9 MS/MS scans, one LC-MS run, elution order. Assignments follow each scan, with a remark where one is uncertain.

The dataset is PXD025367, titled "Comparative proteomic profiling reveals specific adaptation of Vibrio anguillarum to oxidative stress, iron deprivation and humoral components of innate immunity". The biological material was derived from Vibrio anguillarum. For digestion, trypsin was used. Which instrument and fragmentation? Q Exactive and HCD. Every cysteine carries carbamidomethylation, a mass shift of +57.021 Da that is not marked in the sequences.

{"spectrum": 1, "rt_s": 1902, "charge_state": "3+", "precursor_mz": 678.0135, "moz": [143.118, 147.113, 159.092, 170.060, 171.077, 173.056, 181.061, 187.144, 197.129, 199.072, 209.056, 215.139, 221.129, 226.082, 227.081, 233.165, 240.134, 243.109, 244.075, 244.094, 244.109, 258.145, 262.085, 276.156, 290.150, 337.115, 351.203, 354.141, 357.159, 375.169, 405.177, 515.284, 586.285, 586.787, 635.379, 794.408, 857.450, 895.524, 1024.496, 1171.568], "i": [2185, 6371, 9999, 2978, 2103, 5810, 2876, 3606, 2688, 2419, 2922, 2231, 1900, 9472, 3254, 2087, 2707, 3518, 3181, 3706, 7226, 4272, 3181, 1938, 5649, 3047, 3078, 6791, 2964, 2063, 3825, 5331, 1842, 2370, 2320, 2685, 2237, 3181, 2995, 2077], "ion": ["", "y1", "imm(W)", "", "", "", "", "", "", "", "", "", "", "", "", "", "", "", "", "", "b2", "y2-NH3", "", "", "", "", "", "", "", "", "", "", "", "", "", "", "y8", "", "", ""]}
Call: WGIESGLMTTVHATTATQK
ID confidence: 0.60
Lower-ranked matches: none

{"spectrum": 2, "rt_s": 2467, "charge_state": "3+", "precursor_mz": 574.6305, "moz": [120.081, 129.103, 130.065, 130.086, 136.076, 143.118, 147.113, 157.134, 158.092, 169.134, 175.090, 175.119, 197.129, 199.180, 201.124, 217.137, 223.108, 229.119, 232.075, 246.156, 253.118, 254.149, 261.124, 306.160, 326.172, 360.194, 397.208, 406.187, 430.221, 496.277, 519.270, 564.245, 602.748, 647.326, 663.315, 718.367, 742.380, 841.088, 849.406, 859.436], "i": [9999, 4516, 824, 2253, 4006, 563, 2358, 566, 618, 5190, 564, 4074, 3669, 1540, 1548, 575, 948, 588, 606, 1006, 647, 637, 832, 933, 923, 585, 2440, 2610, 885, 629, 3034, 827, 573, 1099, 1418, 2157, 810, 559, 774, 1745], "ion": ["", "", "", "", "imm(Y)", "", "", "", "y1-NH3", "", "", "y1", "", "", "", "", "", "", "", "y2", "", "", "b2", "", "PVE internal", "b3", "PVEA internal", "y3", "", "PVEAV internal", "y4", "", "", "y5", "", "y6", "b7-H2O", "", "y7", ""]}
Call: YPVEAVTIMAQICAR
ID confidence: 0.99
Lower-ranked matches: none
Molecular formula: C75H124N20O22S2
Precursor error: +3.3 ppm

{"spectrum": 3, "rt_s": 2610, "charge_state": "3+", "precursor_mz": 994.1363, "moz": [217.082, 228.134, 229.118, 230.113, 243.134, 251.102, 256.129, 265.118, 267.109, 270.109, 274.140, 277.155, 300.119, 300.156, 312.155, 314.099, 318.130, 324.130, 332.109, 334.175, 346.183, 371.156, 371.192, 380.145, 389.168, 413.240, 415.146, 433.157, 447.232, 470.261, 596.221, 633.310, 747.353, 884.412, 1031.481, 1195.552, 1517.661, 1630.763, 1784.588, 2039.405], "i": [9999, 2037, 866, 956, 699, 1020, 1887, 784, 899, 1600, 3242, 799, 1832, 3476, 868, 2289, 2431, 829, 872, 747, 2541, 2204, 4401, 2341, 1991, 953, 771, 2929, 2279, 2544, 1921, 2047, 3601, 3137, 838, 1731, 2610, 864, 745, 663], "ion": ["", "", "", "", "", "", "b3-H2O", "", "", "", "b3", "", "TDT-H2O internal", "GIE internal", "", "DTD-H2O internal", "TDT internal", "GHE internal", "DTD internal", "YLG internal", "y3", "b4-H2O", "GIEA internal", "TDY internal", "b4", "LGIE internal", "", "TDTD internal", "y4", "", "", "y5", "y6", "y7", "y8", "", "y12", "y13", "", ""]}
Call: TATDTDYLGIEAVIGHEYFHNWTGNR
ID confidence: 0.90
Lower-ranked matches: none
Molecular formula: C133H190N36O43
Precursor error: +2.8 ppm

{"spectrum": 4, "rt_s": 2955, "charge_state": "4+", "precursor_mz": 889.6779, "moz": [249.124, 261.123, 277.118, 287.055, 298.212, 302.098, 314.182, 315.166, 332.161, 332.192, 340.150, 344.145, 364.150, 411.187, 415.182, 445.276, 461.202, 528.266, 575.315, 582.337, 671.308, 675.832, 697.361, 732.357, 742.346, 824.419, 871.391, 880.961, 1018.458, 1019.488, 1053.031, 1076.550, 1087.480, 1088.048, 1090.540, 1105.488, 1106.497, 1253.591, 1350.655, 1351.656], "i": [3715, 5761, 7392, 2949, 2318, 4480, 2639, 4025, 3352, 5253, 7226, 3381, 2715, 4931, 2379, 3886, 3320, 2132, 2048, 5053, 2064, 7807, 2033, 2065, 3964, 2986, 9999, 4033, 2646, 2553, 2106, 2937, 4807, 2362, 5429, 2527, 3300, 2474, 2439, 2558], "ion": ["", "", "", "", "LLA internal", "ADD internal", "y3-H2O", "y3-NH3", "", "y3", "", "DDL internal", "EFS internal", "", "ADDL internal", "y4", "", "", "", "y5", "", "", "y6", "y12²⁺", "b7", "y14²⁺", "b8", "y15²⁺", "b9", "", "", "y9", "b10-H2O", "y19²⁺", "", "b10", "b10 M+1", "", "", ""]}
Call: ALDRDGNEFSFEADDLLAICVQHELDHLQGK
ID confidence: 0.90
Lower-ranked matches: none
Molecular formula: C153H235N43O53S
Precursor error: +2.5 ppm

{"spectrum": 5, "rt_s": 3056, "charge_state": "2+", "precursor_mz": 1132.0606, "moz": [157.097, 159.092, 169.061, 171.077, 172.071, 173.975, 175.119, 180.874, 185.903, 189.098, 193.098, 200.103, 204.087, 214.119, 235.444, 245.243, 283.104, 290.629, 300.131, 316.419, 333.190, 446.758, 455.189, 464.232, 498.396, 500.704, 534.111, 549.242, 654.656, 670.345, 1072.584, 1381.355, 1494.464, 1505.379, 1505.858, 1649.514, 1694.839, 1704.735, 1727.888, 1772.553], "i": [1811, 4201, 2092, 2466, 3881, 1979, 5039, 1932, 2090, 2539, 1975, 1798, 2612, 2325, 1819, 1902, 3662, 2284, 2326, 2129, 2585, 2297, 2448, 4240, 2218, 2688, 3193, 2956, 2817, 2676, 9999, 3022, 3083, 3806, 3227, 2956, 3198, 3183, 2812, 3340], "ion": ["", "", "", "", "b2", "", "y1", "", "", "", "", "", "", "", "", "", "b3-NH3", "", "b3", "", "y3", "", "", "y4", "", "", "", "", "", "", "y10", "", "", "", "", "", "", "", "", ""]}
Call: NGQSVDTSMGLTPLEGLVMGTR
ID confidence: 0.90
Lower-ranked matches: none
Molecular formula: C93H159N27O34S2
Precursor error: +3.6 ppm

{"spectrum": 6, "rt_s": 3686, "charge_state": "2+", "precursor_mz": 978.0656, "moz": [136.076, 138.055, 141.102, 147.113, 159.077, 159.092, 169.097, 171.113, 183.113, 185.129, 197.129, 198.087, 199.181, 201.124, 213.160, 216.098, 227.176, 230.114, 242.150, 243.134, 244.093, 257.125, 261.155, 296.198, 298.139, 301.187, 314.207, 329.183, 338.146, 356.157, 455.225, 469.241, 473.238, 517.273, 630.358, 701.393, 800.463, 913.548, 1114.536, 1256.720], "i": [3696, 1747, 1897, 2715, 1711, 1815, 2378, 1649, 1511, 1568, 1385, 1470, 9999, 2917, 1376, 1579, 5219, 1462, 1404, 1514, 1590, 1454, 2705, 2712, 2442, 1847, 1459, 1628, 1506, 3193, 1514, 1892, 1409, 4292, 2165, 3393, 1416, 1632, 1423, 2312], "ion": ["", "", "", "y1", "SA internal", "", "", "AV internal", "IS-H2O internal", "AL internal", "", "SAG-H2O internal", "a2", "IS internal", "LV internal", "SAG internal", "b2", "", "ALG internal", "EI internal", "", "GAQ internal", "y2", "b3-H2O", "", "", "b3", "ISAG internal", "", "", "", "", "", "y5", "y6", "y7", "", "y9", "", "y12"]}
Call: IISAGSAVTEILVALGAQNK
ID confidence: 0.99
Lower-ranked matches: none
Molecular formula: C86H151N23O28
Precursor error: +3.5 ppm

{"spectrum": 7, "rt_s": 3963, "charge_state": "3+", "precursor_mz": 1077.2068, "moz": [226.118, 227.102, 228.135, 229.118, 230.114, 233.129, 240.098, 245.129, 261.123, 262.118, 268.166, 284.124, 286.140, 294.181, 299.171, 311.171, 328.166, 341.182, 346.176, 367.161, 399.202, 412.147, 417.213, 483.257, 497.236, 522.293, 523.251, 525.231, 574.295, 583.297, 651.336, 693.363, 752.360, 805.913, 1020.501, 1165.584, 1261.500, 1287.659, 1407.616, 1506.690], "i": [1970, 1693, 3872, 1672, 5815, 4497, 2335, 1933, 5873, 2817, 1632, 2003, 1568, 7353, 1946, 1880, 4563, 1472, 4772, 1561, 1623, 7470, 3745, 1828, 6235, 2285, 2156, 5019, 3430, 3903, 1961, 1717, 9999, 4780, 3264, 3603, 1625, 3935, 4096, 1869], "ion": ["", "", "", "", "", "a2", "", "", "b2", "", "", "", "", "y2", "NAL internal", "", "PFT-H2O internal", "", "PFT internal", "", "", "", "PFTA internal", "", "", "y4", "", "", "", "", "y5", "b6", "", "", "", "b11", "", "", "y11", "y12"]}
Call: YPFTAITGVNTLFNALVNNEDFHELDFK
ID confidence: 0.90
Lower-ranked matches: none
Molecular formula: C150H217N35O45
Precursor error: +6.7 ppm

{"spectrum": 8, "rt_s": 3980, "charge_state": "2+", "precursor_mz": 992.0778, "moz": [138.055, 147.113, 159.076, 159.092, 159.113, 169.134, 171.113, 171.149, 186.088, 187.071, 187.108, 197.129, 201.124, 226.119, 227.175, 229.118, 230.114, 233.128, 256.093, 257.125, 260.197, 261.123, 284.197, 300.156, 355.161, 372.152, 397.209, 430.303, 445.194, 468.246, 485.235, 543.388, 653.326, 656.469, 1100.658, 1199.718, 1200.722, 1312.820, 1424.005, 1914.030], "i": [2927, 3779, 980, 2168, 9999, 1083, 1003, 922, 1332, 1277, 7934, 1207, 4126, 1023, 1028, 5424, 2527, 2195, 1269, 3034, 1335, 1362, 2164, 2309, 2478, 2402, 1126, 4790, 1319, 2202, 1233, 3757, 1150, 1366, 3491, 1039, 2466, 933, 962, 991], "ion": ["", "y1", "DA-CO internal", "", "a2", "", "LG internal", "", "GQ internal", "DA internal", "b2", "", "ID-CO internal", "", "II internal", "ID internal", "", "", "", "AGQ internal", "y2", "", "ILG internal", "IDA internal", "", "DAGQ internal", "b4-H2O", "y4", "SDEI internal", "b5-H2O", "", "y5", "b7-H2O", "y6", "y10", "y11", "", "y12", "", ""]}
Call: SVIDAGQLVSDEIILGLIK
ID confidence: 0.99
Lower-ranked matches: none
Molecular formula: C89H155N21O29
Precursor error: +5.6 ppm

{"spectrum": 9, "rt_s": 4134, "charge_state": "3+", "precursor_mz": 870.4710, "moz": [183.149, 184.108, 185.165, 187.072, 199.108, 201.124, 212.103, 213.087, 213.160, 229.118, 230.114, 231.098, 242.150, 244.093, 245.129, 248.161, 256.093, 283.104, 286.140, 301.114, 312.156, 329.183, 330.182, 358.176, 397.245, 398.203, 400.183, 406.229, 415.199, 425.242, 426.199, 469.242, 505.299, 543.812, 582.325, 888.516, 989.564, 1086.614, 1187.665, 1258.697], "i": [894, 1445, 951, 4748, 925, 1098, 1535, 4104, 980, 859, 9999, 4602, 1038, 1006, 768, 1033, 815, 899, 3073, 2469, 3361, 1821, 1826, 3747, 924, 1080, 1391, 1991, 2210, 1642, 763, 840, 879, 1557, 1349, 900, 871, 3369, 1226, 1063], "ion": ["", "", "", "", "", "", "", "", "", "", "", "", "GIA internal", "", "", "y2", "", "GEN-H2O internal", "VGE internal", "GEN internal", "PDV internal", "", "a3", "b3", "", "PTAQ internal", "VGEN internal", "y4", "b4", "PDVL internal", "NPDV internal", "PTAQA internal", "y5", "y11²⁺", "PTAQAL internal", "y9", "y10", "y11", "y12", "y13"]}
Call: (pyro)-QFVGENPDVLVGIATPTAQALVSATK
ID confidence: 0.90
Lower-ranked matches: none
Molecular formula: C117H189N29O38
Precursor error: +6.3 ppm